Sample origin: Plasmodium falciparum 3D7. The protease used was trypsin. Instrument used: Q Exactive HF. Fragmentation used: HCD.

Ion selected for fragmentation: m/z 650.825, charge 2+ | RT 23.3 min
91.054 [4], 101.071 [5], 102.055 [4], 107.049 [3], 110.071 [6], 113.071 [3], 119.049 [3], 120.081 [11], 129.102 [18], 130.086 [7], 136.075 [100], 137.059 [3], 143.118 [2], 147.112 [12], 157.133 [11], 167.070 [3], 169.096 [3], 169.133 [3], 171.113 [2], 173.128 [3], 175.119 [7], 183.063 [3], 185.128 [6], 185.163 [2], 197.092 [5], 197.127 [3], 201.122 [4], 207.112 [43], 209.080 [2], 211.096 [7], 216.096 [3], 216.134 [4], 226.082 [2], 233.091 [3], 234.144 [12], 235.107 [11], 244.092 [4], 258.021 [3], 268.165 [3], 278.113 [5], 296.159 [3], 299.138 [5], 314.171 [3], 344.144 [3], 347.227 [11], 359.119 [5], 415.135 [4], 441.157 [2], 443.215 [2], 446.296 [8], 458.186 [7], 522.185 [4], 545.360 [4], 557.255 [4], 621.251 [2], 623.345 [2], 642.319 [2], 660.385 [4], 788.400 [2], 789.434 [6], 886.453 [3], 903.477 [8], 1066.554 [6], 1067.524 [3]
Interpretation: AYYNEDVVLSK
Posterior probability: 99%
Other candidates: none
PTMs: none; Molecular formula: C59H89N13O20; Matched intensity: 68%; Backbone bonds with an ion: 9 of 10; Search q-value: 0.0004; Organism: Plasmodium falciparum; Residues the ladder does not order: A1-Y2
Interpreted peaks: [(147.112, "y1"), (234.144, "y2"), (347.227, "y3"), (446.296, "y4"), (545.360, "y5"), (660.385, "y6"), (789.434, "y7"), (903.477, "y8"), (235.107, "b2"), (129.102, "y1-H2O"), (130.086, "y1-NH3"), (216.134, "y2-H2O"), (886.453, "y8-NH3"), (207.112, "a2"), (173.128, "LS-CO internal"), (201.122, "LS internal"), (216.096, "NE-CO internal"), (226.082, "NE-H2O internal"), (244.092, "NE internal"), (278.113, "YN internal"), (314.171, "DVV internal"), (344.144, "EDV internal"), (359.119, "NED internal"), (443.215, "EDVV internal"), (458.186, "NEDV internal"), (522.185, "YNED internal"), (102.055, "immonium E"), (136.075, "immonium Y")]